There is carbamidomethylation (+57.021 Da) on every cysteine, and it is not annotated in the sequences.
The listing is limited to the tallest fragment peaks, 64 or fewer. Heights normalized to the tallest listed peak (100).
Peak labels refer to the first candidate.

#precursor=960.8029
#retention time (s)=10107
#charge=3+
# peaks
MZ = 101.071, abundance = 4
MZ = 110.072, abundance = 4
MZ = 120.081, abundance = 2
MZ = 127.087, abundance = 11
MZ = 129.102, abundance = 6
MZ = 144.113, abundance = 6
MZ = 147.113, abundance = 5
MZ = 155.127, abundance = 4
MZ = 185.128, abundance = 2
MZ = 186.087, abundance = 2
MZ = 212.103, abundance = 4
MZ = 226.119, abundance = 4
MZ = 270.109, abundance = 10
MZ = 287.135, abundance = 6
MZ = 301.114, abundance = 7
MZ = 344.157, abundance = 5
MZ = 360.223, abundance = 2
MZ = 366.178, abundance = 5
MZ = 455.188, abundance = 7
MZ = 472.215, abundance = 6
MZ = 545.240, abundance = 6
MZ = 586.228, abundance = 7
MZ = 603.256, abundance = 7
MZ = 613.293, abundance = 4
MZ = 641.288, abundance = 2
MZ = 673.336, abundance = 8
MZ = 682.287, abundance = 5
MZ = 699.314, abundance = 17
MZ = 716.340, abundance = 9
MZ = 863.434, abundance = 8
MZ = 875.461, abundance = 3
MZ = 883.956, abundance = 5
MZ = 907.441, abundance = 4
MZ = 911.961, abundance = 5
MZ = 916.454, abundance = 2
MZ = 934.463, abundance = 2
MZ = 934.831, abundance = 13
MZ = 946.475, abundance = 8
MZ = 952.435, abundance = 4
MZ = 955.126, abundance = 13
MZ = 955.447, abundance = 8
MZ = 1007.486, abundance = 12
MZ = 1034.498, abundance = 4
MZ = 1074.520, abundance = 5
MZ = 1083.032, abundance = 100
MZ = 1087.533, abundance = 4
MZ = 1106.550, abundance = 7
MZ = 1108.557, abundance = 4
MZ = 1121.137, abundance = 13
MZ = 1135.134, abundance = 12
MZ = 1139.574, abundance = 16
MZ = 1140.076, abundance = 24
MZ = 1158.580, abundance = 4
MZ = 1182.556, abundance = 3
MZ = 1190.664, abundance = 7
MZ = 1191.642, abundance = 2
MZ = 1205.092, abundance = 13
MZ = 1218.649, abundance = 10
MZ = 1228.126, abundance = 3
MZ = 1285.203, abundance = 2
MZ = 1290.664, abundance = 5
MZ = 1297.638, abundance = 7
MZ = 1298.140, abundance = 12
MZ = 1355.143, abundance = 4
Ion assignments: y(20)²⁺ 1083.03, y(21)²⁺+i 1140.08, b(6)-NH3 699.31, y(21)²⁺ 1139.57, y(22)²⁺ 1205.09, prec-NH3³⁺ 955.13, y(9) 1007.49, y(24)²⁺+i 1298.14, b(2)-NH3 270.11, b(6) 716.34, b(5)-NH3 586.23, y(10) 1106.55, b(4)-NH3 455.19, y(24)²⁺ 1297.64, DGQ internal 301.11, b(5) 603.26, b(4) 472.22, a(1) 144.11, b(2) 287.14, y(1)-H2O 129.10, y(20)-NH3²⁺ 1074.52, y(16)²⁺ 883.96, y(12) 1290.66, y(1) 147.11, b(3) 344.16, imm H 110.07, y(25)²⁺ 1355.14, y(19)²⁺ 1034.50, imm Q 101.07, AL internal 185.13, y(3) 360.22, GQ internal 186.09
Proposed peptides: {"[Carbamyl]-KDGQMLPGEDEPLHALVTANTMENVK": 0.95}
Molecular formula: C121H198N34O43S2; Monoisotopic mass: 2879.3793 Da; Backbone bonds with an ion: 13 of 25; Protein match: Splicing factor 1 (SF1, Q15637); Neutral mass: 2879.387 Da; Residues whose order the peaks leave open: G8-D10, E11-H14, A15-L16, T18-E23, N24-V25

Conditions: The sample originates from Homo sapiens. Sample conditions: material: cells; strain: 143B.TK- and its rho0 derivative (mixed); method: SILAC labelling, Q Exactive; silac mix: rho0 cells versus parental 143B.TK- cells. The enzyme used for digestion was trypsin. These are HCD spectra.